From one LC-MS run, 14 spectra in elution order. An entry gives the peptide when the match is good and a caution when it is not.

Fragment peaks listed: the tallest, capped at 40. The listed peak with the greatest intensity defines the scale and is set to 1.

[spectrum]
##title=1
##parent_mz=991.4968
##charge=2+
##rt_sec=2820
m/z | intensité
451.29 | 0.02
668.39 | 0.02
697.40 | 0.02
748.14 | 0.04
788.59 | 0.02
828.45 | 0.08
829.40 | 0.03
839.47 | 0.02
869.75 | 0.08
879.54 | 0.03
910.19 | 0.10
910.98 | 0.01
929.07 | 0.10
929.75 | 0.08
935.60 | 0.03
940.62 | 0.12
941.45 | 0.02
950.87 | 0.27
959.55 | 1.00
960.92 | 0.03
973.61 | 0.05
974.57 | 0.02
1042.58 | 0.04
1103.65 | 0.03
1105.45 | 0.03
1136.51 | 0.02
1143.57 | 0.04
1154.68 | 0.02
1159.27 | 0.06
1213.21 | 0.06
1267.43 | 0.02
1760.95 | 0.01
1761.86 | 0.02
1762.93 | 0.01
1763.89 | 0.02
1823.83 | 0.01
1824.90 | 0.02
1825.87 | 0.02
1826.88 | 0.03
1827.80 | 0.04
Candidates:
  (tmtpro)-NC(cam)M(ox)LTTIC(cam)C(cam)GK(tmtpro) | 90%
Modified residues: a TMTpro tag on the N-terminus, carbamidomethylation on C2, oxidation on M3, carbamidomethylation on C8, carbamidomethylation on C9 and a TMTpro tag on K11; Bond coverage: 5 of 10; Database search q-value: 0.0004; Order not shown by the fragments: N1-L4, T6-I7, C9-G10
Peaks accounted for:
b5	940.62
y4	828.45
y6	1042.58
y7	1143.57
y4 iso1	829.40
b7-H2O	1136.51
b4	839.47
b7	1154.68
y1	451.29
y3	668.39

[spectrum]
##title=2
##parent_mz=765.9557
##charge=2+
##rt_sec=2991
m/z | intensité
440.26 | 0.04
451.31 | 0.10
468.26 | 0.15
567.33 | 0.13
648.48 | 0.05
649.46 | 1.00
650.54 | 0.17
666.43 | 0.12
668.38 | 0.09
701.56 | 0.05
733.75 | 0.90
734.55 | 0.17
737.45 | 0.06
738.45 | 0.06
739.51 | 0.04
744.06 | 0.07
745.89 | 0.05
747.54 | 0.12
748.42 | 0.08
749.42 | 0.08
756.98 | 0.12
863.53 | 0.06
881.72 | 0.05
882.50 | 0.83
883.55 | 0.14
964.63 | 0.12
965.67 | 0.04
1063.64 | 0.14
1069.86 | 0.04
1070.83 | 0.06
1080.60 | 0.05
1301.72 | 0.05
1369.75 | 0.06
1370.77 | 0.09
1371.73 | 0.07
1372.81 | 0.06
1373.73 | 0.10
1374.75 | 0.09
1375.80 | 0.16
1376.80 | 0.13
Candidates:
  (tmtpro)-YVTVDPTK(tmtpro) | 99%
Modified residues: a TMTpro tag on the N-terminus and a TMTpro tag on K8; Bond coverage: 5 of 7; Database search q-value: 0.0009; Order not shown by the fragments: V4-D5, P6-T7
Peaks accounted for:
y3	649.46
b5	882.50
y3 iso1	650.54
b1	468.26
b5 iso1	883.55
y7	1063.64
b2	567.33
y6	964.63
p-H2O 2+	756.98
y1	451.31
b3	668.38
y5	863.53
b7	1080.60
y6 iso1	965.67
a1	440.26

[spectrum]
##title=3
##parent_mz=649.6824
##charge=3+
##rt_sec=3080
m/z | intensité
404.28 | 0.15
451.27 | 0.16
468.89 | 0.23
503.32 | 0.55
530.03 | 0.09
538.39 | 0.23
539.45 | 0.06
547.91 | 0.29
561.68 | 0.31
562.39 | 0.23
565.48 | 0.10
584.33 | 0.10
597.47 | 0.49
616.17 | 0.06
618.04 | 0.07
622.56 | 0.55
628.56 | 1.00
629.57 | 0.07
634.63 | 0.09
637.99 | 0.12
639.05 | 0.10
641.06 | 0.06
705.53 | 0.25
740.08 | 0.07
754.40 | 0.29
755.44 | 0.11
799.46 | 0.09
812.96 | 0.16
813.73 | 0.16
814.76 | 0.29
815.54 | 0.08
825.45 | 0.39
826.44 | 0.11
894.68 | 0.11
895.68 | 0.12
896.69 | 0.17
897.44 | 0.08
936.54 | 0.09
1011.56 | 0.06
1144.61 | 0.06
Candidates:
  (tmtpro)-IYAM(ox)HWATDSK(tmtpro) | 98%
Modified residues: a TMTpro tag on the N-terminus, oxidation on M4 and a TMTpro tag on K11; Bond coverage: 6 of 10; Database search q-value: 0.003; Order not shown by the fragments: I1-M4, T8-D9
Peaks accounted for:
b7 2+	597.47
y5	825.45
b6 2+	561.68
y4	754.40
b9 2+	705.53
y2	538.39
b5 2+	468.89
y1	451.27
y5-H2O 2+	404.28
y5 iso1	826.44
y4 iso1	755.44
b4	799.46
b5	936.54
b10-H2O 2+	740.08
y2 iso1	539.45
y6	1011.56

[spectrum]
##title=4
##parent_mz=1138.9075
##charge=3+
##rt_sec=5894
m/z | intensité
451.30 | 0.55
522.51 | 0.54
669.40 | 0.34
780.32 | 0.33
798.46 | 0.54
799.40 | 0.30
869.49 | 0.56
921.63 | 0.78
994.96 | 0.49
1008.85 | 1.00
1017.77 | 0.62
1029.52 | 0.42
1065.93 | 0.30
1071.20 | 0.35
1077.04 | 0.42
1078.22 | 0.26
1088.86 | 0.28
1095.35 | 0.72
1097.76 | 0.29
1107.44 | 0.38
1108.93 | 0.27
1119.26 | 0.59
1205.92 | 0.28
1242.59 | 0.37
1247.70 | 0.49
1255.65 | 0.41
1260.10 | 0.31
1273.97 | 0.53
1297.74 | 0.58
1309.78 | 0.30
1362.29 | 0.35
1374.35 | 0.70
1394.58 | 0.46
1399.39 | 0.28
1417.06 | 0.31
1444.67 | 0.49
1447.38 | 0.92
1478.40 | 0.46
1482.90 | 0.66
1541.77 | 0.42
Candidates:
  (tmtpro)-LTEMAASSQGNFEGNFESLDLAEFAK(tmtpro) | 90%
Modified residues: a TMTpro tag on the N-terminus and a TMTpro tag on K26; Bond coverage: 11 of 25; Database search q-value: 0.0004; Order not shown by the fragments: L1-A6, S7-N11, E13-F16, S18-L19, D20-L21
Peaks accounted for:
b24 2+	1447.38
b15 2+ or b6	921.63
b25 2+	1482.90
y9	1297.74
y5	869.49
y1	451.30
y4	798.46
y2	522.51
b21 2+	1273.97
y20 2+	1247.70
b16 2+	994.96
b11	1394.58
b12	1541.77
y3	669.40
y4 iso1	799.40
y7	1097.76

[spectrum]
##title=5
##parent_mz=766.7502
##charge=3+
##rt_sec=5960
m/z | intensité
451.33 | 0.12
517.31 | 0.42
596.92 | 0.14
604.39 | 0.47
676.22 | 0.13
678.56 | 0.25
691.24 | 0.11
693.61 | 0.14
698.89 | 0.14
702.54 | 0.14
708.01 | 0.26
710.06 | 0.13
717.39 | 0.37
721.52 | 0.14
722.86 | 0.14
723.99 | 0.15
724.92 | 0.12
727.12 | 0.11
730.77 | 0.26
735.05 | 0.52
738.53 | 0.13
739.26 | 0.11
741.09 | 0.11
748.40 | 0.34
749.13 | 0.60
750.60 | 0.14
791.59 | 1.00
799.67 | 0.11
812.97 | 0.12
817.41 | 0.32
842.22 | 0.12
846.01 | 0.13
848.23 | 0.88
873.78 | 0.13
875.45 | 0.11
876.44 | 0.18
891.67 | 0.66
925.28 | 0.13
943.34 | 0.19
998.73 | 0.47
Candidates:
  (tmtpro)-VC(cam)LDLSAEYLILSDVQR | 90%
Modified residues: a TMTpro tag on the N-terminus and carbamidomethylation on C2; Bond coverage: 7 of 16; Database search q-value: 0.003; Order not shown by the fragments: V1-E8, D14-V15, Q16-R17
Peaks accounted for:
b11 2+	791.59
b12 2+	848.23
b13 2+	891.67
b10 2+	735.05
y5	604.39
b15 2+	998.73
y4	517.31
y6	717.39
b9 2+	678.56
b8 2+	596.92

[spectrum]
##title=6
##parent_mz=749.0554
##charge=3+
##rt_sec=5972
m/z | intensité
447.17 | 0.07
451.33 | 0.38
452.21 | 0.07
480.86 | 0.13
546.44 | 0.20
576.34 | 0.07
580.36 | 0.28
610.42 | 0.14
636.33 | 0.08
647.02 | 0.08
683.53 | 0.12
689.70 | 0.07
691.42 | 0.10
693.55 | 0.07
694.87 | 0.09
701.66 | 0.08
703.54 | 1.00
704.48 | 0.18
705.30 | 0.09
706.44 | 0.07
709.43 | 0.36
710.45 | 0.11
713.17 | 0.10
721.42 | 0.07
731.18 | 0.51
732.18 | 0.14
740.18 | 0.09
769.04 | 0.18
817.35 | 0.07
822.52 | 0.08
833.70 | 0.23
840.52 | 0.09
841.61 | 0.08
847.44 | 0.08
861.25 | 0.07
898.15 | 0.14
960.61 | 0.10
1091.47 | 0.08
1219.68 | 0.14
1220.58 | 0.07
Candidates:
  (tmtpro)-QDVAELMQWMEEK(tmtpro) | 99%
Modified residues: a TMTpro tag on the N-terminus and a TMTpro tag on K13; Bond coverage: 8 of 12; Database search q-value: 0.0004; Order not shown by the fragments: Q1-E5
Peaks accounted for:
b9 2+	703.54
y1	451.33
y3	709.43
y2	580.36
b11 2+	833.70
b7 2+	546.44
b10 2+	769.04
b8 2+	610.42
b12 2+ or y12-H2O 2+	898.15
b8	1219.68
b6 2+	480.86
y3 iso1	710.45
b6	960.61
y4	840.52
b5	847.44
y4-H2O	822.52
b7	1091.47
b8 iso1	1220.58
y1 iso1	452.21

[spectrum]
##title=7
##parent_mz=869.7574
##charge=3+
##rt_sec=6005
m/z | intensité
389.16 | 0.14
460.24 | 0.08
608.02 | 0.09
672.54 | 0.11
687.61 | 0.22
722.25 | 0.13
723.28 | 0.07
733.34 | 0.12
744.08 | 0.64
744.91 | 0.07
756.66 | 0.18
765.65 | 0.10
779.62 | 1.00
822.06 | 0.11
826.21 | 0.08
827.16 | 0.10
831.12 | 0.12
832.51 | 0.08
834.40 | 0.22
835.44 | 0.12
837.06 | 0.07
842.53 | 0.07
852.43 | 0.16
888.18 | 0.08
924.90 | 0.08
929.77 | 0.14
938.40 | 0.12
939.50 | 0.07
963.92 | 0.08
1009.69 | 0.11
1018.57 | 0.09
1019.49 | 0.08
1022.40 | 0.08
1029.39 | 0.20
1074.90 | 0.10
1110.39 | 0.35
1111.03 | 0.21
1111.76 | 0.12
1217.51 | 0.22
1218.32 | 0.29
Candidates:
  (tmtpro)-FC(cam)EYNPVEVSMLTC(cam)LADVR | 90%
Modified residues: a TMTpro tag on the N-terminus, carbamidomethylation on C2 and carbamidomethylation on C14; Bond coverage: 11 of 18; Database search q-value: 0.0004; Order not shown by the fragments: F1-Y4, N5-V7, C14-L15, D17-V18
Peaks accounted for:
b16 2+	1110.39
b18 2+	1217.51
y7	834.40
y15 2+	852.43
y3	389.16
b9 2+	722.25
y6	733.34
b13 2+	938.40
y7 iso1	835.44
b11 2+	831.12
b11-H2O 2+	822.06
b8 2+	672.54
b15 2+	1074.90
b10 2+	765.65
b7 2+	608.02
y4	460.24
y16-H2O 2+	924.90

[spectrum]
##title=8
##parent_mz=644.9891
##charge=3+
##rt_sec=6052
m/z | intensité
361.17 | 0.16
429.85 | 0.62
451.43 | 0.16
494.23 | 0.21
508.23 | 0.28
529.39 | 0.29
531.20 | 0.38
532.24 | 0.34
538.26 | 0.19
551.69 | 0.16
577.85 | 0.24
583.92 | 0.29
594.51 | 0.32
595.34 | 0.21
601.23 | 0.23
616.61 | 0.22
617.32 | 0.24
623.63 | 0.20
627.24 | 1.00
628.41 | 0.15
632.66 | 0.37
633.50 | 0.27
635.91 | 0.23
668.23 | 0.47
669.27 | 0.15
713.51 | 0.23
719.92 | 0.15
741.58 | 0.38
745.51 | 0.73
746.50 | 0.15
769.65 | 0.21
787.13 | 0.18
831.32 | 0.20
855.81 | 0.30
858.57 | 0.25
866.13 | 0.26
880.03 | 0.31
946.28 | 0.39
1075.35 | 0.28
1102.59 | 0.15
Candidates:
  (tmtpro)-VLDILEDYC(cam)M(ox)WR | 99%
Modified residues: a TMTpro tag on the N-terminus, carbamidomethylation on C9 and oxidation on M10; Bond coverage: 8 of 11; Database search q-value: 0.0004; Order not shown by the fragments: V1-I4
Peaks accounted for:
b4	745.51
y4	668.23
y6	946.28
y8 2+	594.51
b11 2+	880.03
y7-H2O 2+	529.39
y3	508.23
y7	1075.35
b5	858.57
b9 2+	713.51
b6 2+	494.23
y5	831.32
y7 2+	538.26
b10 2+	787.13
b7 2+	551.69
y2	361.17
b7	1102.59
y4 iso1	669.27
b4 iso1	746.50

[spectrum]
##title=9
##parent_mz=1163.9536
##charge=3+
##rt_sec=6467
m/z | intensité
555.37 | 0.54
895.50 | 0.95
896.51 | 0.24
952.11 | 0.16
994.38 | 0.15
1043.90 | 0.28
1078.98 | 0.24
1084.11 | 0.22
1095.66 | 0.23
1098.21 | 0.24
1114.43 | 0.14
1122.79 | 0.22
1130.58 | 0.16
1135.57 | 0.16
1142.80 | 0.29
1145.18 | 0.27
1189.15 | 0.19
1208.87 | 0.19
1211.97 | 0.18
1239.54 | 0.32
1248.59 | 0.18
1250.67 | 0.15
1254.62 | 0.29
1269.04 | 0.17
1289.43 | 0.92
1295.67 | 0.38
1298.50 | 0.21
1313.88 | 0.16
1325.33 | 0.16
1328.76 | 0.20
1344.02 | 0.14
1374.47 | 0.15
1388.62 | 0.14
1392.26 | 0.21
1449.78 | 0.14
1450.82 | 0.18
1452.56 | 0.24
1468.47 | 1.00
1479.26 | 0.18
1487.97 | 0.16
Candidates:
  (tmtpro)-LQDEYDSVLYSIVDLHSITVPQDPAVLR | 90%
Modified residues: a TMTpro tag on the N-terminus; Bond coverage: 8 of 27; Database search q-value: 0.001; Order not shown by the fragments: L1-Y5, S7-V8, L9-H16, S17-I18, P21-D23, P24-R28
Peaks accounted for:
b23 2+	1468.47
y8	895.50
b20-H2O 2+	1289.43
y5	555.37
y12	1295.67
b19-H2O 2+	1239.54
b8	1254.62
y8 iso1	896.51
b16 2+	1098.21
y10	1095.66
b20 2+	1298.50
b18-H2O 2+	1189.15
b19 2+	1248.59
y22 2+	1211.97
y23 2+	1269.04

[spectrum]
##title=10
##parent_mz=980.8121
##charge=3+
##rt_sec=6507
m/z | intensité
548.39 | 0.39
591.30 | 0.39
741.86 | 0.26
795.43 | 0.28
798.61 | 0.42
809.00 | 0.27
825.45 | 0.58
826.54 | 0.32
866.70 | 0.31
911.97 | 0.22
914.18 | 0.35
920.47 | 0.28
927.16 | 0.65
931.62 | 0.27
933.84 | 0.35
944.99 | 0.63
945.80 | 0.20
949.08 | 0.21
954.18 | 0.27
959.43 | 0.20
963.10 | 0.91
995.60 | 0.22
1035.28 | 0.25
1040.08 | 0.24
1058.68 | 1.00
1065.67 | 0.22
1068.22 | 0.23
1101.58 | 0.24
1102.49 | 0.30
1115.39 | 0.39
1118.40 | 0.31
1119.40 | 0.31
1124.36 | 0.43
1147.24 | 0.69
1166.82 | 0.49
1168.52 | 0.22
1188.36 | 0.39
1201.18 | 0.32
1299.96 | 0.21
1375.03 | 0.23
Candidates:
  (tmtpro)-M(ox)VMISLEGEDGLDEIYSFSESLR | 50%
  (tmtpro)-MVM(ox)ISLEGEDGLDEIYSFSESLR | 40%
The peaks do not settle the modification site.
Peaks accounted for (best match):
b16 2+	1058.68
y7	825.45
b18-H2O 2+	1166.82
b12 2+	798.61
y5	591.30
y7 iso1	826.54
b17 2+	1102.49
b4	795.43
b14 2+	920.47
b11 2+	741.86
y9	1101.58
b6	995.60

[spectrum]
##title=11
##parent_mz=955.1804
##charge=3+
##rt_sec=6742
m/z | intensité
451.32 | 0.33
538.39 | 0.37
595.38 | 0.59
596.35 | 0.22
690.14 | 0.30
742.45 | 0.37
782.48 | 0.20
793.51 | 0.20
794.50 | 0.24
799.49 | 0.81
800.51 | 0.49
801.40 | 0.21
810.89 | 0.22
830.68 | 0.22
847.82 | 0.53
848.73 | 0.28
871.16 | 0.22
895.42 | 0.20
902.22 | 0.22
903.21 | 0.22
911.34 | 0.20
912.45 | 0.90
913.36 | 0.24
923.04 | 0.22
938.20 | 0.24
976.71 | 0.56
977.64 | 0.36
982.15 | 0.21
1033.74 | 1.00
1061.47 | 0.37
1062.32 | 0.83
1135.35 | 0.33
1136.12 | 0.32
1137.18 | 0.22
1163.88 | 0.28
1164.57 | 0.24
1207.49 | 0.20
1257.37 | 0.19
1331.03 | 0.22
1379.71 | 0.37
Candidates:
  (tmtpro)-FIDITNQEISDLEEIGFGSK(tmtpro) | 90%
Modified residues: a TMTpro tag on the N-terminus and a TMTpro tag on K20; Bond coverage: 8 of 19; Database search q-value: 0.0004; Order not shown by the fragments: F1-I4, T5-L12
Peaks accounted for:
y6 or b13 2+	912.45
y5	799.49
y3	595.38
b14 2+	976.71
b12 2+	847.82
y5 iso1	800.51
y4	742.45
y2	538.39
b16 2+	1061.47
y1	451.32
b17 2+	1135.35
b18 2+	1163.88
y3 iso1	596.35
b13-H2O 2+	903.21
b19 2+	1207.49
b4	793.51

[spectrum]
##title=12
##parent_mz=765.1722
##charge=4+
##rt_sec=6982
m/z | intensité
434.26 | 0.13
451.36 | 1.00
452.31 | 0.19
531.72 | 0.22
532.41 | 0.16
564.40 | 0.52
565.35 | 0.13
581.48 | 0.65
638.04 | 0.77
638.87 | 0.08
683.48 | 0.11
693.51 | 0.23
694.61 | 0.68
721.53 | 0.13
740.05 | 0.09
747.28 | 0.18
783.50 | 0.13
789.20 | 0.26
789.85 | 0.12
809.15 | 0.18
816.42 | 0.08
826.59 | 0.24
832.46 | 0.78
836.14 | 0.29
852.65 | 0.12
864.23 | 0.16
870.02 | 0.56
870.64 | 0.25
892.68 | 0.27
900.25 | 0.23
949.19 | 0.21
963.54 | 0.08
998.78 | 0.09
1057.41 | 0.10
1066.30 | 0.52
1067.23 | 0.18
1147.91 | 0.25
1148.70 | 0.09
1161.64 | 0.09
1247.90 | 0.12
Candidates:
  (tmtpro)-EPGLFDVVIINDSLDQAYAELK(tmtpro) | 99%
Modified residues: a TMTpro tag on the N-terminus and a TMTpro tag on K22; Bond coverage: 12 of 21; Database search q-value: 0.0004; Order not shown by the fragments: P2-D6, N11-D12, L14-A17
Peaks accounted for:
y1	451.36
b9 2+	638.04
b10 2+	694.61
b8 2+	581.48
y2	564.40
b17 2+	1066.30
y12 2+	836.14
y13 2+	892.68
b18 2+	1147.91
y3	693.51
b14-H2O 2+	900.25
y14 2+	949.19
y1 iso1	452.31
b12 2+	809.15
y2 iso1	565.35
y10 2+	721.53
b1	434.26
b20 2+	1247.90
b13 2+	852.65
b4-H2O	683.48
b8	1161.64
y15 2+ or y6	998.78
b6	963.54

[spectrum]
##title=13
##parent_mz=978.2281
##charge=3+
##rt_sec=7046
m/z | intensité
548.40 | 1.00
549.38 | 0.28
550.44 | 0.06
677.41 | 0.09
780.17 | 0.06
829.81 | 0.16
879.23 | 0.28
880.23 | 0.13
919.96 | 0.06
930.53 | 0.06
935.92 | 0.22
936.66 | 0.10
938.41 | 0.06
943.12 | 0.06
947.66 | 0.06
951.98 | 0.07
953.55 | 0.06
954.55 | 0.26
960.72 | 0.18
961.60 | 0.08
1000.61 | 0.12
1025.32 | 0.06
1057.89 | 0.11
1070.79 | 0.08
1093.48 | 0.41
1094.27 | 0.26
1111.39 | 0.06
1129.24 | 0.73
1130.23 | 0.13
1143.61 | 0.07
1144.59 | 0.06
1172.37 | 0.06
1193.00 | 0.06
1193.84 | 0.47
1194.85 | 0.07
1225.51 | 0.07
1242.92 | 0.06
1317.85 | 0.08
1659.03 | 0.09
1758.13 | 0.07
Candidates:
  (tmtpro)-VLGLQDTITAELVVIEDAAEPK(tmtpro) | 60%
  something else | 40%
Peaks accounted for:
y2	548.40
b18 2+	1093.48
b14 2+	879.23
y2 iso1	549.38
b15 2+	935.92
b13 2+	829.81
b17 2+	1057.89
y3	677.41
y15 2+	951.98
b12 2+	780.17
b6	930.53

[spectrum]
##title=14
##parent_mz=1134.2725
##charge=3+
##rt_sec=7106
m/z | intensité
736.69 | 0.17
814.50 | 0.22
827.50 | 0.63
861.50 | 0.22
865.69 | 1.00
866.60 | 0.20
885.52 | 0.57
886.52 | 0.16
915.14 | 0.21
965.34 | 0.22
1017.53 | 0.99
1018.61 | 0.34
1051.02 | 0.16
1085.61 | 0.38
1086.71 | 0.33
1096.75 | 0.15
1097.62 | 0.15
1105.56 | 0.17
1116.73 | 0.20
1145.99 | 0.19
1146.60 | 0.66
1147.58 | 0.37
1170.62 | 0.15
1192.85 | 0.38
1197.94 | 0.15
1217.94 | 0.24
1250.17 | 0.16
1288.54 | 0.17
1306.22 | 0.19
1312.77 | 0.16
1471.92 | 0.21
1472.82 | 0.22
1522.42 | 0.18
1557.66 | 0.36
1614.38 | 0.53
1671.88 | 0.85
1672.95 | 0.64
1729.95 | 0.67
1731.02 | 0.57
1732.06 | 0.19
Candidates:
  (tmtpro)-AWDLAGVEPDITVPM(ox)SEALSIAQDIVALR | 90%
Modified residues: a TMTpro tag on the N-terminus and oxidation on M15; Bond coverage: 11 of 28; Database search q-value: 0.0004; Order not shown by the fragments: A1-L4, G6-V7, P9-I11, P14-L19, S20-I21, Q23-A27, L28-R29
Peaks accounted for:
y16 2+	865.69
b7	1017.53
b13	1671.88
y16	1729.95
b8	1146.60
b13 iso1	1672.95
y8	885.52
y16 iso1	1731.02
y22 2+	1192.85
y10	1085.61
b8 iso1	1147.58
b27 2+	1557.66
b7 iso1	1018.61
y10 iso1	1086.71
b5	861.50
y7	814.50
y18 2+	965.34
b11	1471.92
y17 2+	915.14
y25 2+	1306.22
y8 iso1	886.52

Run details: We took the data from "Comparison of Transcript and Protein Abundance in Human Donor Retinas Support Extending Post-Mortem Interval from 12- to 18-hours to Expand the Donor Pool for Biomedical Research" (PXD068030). Taxon: Homo sapiens. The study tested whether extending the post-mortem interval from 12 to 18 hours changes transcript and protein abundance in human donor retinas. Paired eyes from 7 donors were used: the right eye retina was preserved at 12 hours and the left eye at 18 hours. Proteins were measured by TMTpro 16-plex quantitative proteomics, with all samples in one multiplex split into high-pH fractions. Experimental condition: material: retina (macular punch inferior to fovea); mixed in multiplex: post-mortem interval 12 h and 18 h, 7 donors; fraction: high pH fraction 28% acetonitrile. Protease used: trypsin. Instrument: Orbitrap Eclipse (fragmentation by CID). MS2 resolution: low (0.5 m/z tolerance).